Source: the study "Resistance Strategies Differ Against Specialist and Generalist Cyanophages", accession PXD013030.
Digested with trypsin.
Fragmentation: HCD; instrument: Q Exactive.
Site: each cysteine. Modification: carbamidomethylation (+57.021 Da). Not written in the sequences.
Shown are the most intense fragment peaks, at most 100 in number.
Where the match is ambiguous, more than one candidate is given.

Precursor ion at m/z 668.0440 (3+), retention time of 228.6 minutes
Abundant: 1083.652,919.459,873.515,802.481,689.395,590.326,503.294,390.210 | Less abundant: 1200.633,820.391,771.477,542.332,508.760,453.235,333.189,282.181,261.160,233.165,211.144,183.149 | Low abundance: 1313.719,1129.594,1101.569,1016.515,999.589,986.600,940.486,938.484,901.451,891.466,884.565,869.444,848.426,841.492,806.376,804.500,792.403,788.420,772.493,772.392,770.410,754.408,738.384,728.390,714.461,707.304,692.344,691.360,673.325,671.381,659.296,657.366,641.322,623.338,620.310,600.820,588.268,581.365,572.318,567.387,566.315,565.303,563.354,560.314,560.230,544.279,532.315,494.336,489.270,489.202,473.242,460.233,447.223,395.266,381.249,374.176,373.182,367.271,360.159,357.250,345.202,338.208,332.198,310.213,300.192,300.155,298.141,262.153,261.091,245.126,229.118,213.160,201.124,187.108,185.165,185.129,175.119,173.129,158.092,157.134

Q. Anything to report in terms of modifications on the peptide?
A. Nope.

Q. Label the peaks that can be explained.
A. 157.13 is int(LA-CO); 158.09 is y1-NH3; 173.13 is int(SL-CO); 175.12 is y1; 183.15 is int(PI-CO); 185.13 is int(LA); 185.17 is int(IV-CO); 187.11 is int(VS); 201.12 is int(SL); 211.14 is int(PI); 213.16 is int(IV); 229.12 is int(DL); 233.17 is a2; 245.13 is y2-NH3; 261.09 is int(ME); 261.16 is b2; 262.15 is y2; 282.18 is int(PIA); 300.16 is int(LAD); 300.19 is int(IVS); 310.21 is int(VPI); 332.20 is b3; 333.19 is y3; 345.20 is y7²⁺; 360.16 is int(DLM); 373.18 is y4-NH3; 374.18 is int(LME); 381.25 is int(VPIA); 390.21 is y4; 395.27 is int(PIAI); 447.22 is b4; 473.24 is int(LMEV); 489.20 is int(DLME); 494.34 is int(PIAIV); 503.29 is y5; 532.32 is a5; 542.33 is y11²⁺; 560.31 is b5; 572.32 is y6-H2O; 581.37 is int(PIAIVS); 590.33 is y6; 671.38 is y7-H2O; 689.40 is y7; 802.48 is y8; 820.39 is b7; 873.52 is y9; 891.47 is a8; 901.45 is b8-H2O; 919.46 is b8; 986.60 is y10; 1016.52 is b9; 1083.65 is y11; 1129.59 is b10; 1200.63 is b11; 1313.72 is b12

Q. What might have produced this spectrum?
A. FLADLMEVPIAIVSLGASR
Estimated probability: 0.99

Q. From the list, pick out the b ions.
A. b2, b3, b4, b5, b7, b8, b9, b10, b11 and b12.

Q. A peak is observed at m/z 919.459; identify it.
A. The m/z 919.459 peak is b8, meaning the first 8 residues (FLADLMEV), charge 1+.